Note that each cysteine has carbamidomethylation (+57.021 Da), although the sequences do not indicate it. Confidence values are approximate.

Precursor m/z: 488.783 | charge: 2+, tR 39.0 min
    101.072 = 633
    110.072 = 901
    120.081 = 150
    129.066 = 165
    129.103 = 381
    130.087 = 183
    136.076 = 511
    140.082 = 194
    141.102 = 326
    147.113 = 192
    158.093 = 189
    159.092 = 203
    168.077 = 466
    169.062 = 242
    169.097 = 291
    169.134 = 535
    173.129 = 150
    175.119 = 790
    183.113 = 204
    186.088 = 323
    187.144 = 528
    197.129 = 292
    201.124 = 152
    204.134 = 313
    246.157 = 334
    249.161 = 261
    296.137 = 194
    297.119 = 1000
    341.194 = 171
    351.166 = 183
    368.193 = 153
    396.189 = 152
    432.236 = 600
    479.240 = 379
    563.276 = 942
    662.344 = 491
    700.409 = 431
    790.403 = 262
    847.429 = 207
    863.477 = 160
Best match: IYNAVLQR (90%)
Mods: none | Elemental formula: C44H73N13O12 | Calculated mass: 975.5502 Da | Matched intensity: 25% | Bond coverage: 3 of 7 | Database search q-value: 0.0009 | Order not fixed by the main ion series: N3-Q7
Interpreted peaks:
175.119  y1
700.409  y6
863.477  y7
432.236  y7²⁺
158.093  y1-NH3
249.161  a2
101.072  Q immonium
136.076  Y immonium

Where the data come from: Proteolytic enzyme: trypsin. The instrument was Q Exactive HF, and the fragmentation method was HCD.